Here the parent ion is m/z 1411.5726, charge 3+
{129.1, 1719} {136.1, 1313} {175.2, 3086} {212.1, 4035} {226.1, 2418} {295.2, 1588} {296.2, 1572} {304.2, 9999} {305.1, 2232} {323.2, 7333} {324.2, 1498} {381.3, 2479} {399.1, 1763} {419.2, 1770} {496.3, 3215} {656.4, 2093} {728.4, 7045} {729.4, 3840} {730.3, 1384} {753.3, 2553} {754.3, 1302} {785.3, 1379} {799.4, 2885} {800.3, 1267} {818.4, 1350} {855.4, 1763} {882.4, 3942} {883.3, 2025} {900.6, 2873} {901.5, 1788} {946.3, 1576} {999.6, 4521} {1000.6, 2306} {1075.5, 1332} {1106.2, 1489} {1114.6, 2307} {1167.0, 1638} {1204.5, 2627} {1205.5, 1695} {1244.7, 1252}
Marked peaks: no assignments
Peptide matches: unknown
Observed mass: 4231.696 Da

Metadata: Sample from Mus musculus. Acquisition was done on Orbitrap Fusion Lumos. Fragment masses are of low resolution, good to about 0.5 m/z.